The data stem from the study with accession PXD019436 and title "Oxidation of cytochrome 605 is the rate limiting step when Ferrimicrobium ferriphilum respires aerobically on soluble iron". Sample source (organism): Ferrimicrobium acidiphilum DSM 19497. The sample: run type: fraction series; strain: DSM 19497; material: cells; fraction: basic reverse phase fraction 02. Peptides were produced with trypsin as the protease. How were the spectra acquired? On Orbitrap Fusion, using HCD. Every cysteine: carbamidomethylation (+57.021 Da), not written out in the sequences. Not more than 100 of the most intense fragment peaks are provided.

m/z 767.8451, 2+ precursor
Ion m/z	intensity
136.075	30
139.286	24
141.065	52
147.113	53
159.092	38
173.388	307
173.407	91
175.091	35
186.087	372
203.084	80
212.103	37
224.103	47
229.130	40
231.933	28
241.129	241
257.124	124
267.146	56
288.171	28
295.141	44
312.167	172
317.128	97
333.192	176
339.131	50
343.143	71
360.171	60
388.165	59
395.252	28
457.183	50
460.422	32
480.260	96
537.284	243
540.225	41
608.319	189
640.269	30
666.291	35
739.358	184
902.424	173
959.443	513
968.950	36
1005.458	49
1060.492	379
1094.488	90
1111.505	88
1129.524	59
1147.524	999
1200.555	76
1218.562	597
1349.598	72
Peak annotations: y1 +K = 147.113, y2 +W = 333.192, y3 +F = 480.260, y4 +G = 537.284, y5 +A = 608.319, y6 +M = 739.358, y7 +Y = 902.424, y8 +G = 959.443, y9 +T = 1060.492, y10 +S = 1147.524, y11 +A = 1218.562, y12 +M = 1349.598, b3 +GGA = 186.087, b4 +M = 317.128, b5 +A = 388.165, y11-H2O = 1200.555, b6-H2O = 457.183, a5 = 360.171, internal-AM-CO = 175.091, internal-AM = 203.084, imm. Y = 136.075, imm. W = 159.092
Proposed sequence: GGAMASTGYMAGFWK 0.99
Mods: none
Chemical formula: C69H99N17O19S2
Matched intensity: 71%
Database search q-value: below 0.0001
Protein: Uncharacterized protein (FEAC_24950, A0A0D8FU75)
Protein's organism: Ferrimicrobium acidiphilum
Neutral mass: 1533.676 Da
Cleavage: one end was not made by the enzyme